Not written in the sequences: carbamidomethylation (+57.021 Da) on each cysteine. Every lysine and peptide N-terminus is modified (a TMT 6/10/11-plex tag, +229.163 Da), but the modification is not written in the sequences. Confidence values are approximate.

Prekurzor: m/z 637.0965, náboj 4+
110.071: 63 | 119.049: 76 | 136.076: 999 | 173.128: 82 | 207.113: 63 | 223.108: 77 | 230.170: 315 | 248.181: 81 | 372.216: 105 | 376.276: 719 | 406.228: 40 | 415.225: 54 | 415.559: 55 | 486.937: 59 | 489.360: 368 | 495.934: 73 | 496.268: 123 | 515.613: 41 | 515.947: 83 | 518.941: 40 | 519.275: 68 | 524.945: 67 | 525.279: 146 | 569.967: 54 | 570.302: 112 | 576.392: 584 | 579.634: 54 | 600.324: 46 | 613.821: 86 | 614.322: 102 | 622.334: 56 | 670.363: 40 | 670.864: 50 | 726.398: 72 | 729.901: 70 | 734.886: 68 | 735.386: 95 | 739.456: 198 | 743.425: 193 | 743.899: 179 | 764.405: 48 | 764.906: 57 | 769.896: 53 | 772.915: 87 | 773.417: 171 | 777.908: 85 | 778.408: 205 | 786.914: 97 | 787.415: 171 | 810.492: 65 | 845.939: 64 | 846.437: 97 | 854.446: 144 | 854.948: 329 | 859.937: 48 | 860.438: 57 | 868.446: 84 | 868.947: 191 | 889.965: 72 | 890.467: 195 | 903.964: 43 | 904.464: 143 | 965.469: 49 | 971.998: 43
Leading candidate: ERIDTRNELESYAYSLK
Assignment confidence: 99%
Modified residues: only the fixed ones
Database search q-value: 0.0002
Protein: Endoplasmic reticulum chaperone BiP (Hspa5, P20029)
Residues: 558-574
Measured neutral mass: 2544.357 Da
Residues whose order the peaks leave open: E1-D4, T5-E8, L9-E10
Annotation: 136.076 Imm-Y, 376.276 y1, 576.392 y3, 489.360 y2, 230.170 cleaved tag, 778.408 b11-NH3++, 739.456 y4, 743.425 b4, 787.415 b11++ M+1, 496.268 b10+++ M+1, 372.216 b4++, 614.322 b8-NH3++ M+1, 786.914 b11++, 735.386 b10-NH3++ M+1, 613.821 b8-NH3++, 777.908 b11-H2O++, 868.446 b12++, 495.934 b10+++, 726.398 b4-NH3, 734.886 b10-NH3++, 524.945 b11+++, 810.492 y5, 860.438 b12-NH3++ M+1, 764.906 y11-H2O++ M+1, 622.334 b8++, 415.559 b8+++ M+1, 415.225 b8+++, 670.864 b9-NH3++ M+1, 764.405 y11-H2O++, 859.937 b12-NH3++, 903.964 b13++, 670.363 b9-NH3++

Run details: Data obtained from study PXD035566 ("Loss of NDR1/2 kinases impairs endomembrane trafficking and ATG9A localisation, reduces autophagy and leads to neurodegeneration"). The sample comes from Mus musculus. Recorded for this sample: strain: C57BL/6J background; material: hippocampus; time: postnatal day 20; extract: total proteome (phospho-enrichment flow-through), high-pH reversed-phase fraction; tmt mix: 5 control and 5 Ndr1/2 double knockout hippocampi; fraction: high-pH fraction 4. enzyme=trypsin. Fragmentation by HCD; spectra measured on Orbitrap Eclipse.